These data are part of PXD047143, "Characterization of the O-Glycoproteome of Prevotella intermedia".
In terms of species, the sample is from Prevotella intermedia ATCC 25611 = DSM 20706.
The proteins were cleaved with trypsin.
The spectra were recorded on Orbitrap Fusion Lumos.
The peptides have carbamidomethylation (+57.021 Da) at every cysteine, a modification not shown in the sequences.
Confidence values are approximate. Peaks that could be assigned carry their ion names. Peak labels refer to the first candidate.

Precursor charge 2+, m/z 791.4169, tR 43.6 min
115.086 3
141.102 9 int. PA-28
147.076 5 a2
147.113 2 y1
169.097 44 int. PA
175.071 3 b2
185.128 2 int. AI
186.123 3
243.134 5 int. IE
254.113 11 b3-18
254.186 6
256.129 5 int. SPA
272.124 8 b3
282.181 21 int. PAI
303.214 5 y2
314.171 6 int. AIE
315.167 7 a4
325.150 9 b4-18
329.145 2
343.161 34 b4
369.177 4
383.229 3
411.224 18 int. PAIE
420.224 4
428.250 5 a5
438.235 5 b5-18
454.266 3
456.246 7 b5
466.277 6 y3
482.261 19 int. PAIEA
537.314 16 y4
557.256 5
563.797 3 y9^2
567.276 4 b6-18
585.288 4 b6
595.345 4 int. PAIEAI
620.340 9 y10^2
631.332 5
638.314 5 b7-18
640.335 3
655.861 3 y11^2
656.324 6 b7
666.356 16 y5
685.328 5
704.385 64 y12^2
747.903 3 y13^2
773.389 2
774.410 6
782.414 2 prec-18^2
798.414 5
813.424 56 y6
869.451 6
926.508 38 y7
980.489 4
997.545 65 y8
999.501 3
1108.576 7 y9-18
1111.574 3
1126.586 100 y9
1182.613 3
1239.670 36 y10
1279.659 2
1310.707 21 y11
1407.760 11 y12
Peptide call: SSPAIEAIFEAYRK (confident)
Modified residues: none | Chemical formula: C72H112N18O22 | Precursor error: -0.4 ppm | Bonds covered: 13 of 13 | Neutral mass: 1580.819 Da | Order taken from the database: none